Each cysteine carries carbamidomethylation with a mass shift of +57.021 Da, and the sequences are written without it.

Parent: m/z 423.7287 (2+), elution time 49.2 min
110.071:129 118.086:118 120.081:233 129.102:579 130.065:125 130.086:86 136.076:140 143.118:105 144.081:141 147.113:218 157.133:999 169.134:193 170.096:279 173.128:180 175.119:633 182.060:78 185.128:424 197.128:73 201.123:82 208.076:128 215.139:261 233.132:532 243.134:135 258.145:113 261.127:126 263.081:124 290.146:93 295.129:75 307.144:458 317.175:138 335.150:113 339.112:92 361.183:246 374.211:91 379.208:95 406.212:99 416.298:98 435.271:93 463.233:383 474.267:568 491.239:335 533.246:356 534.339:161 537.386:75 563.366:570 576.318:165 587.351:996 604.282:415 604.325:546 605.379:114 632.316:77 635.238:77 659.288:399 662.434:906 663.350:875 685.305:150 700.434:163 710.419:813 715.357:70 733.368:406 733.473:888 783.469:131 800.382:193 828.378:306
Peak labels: {"y1": 175.12, "y5": 604.33, "y6": 733.37, "y4": 491.24, "a2": 215.14, "b2": 243.13, "y2": 335.15, "y6-H2O": 715.36}
Plausible peptides:
1. IELGVCR 90%
Formula: C35H63N11O11S; Matched intensity: 14%; Bond coverage: 5 of 6; Neutral mass: 845.443 Da

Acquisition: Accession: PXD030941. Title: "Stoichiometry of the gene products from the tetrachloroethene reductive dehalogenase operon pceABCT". Peptides were produced with trypsin as the protease. Which instrument? Orbitrap Exploris 480.